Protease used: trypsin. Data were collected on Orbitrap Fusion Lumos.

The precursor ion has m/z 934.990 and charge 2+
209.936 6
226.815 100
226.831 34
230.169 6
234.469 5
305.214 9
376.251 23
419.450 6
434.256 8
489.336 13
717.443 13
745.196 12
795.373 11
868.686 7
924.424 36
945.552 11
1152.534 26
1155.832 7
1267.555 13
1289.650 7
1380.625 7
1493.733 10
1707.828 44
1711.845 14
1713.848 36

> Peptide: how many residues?
13 residues.

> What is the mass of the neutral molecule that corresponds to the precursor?
Neutral mass: 1867.965 Da; formula: (m/z − 1.00728) × 2.

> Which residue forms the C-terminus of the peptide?
Arginine (R)

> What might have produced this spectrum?
(+304.21)-ALLDIDETMTTWR (very high)

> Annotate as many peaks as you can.
- y6, 795.373
- y7, 924.424
- y9, 1152.534
- y10, 1267.555
- y11, 1380.625
- y12, 1493.733
- b1, 376.251
- b2, 489.336
- b4, 717.443
- b6, 945.552
- intact tag, 305.214

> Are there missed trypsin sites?
It has none.

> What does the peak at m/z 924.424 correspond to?
m/z 924.424 represents y7, namely the last 7 residues (ETMTTWR), charge 1+.

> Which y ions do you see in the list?
y6, y7, y9, y10, y11 and y12.

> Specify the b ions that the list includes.
b1, b2, b4 and b6.